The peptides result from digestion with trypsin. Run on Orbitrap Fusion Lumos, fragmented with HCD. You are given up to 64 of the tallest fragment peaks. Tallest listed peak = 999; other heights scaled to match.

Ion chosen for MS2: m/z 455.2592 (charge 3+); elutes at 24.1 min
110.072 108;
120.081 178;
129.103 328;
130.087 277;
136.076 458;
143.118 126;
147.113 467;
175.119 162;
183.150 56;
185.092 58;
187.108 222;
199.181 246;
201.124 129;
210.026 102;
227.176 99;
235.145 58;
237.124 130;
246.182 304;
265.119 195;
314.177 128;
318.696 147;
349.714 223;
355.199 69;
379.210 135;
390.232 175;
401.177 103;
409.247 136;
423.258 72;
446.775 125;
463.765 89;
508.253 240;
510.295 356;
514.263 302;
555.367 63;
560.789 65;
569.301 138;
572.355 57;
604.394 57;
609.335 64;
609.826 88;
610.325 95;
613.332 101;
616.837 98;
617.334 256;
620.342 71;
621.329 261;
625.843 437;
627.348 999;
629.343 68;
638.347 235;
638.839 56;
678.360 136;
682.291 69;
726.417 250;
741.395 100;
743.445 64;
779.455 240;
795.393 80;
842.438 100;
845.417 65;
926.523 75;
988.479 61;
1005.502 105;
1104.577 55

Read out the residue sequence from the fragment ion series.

Precursor record: m/z 455.2592 | charge 3+ | neutral mass 1362.756 Da.

For the y series, read from the C-terminus and start from water plus a proton (19.018):
y1 147.113: +128.095 = K
y2 246.182: +99.069 = V
y3 409.247: +163.065 = Y
y4 510.295: +101.048 = T
y5 638.347: +128.052 = Q
Mass difference, last y ion to MH+: 725.42 = an unresolved gap

b ladder, starting at 1.007 for a proton, read from the N-terminus:
b2 227.176: +226.169 = possibly L/I + L/I
b(n) 627.348: +400.172 = an unresolved gap
b(n) 726.417: +99.069 = V

Sequence with mass gaps: [gap 226.169][gap 400.172]VQTYVK.

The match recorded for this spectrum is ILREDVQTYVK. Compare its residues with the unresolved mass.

The gap of 226.169 is IL, calculated 226.168.
The gap of 400.172 is RED, calculated 400.171.
The peptide's calculated mass is 1362.751 Da.

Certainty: near certain
Fragment matches: 129.103 = y1-H2O; 130.087 = y1-NH3; 136.076 = imm(Y); 147.113 = y1; 199.181 = a2; 227.176 = b2; 237.124 = int TY-CO; 246.182 = y2; 265.119 = int TY; 314.177 = b5 2+; 355.199 = b6-NH3 2+; 401.177 = int RED; 409.247 = y3; 510.295 = y4; 514.263 = int LRED; 560.789 = y9-NH3 2+; 569.301 = y9 2+; 609.335 = b10 2+; 610.325 = b5-NH3; 616.837 = y10-H2O 2+; 617.334 = y10-NH3 2+; 620.342 = y5-H2O; 621.329 = y5-NH3; 625.843 = y10 2+; 627.348 = b5; 638.347 = y5; 726.417 = b6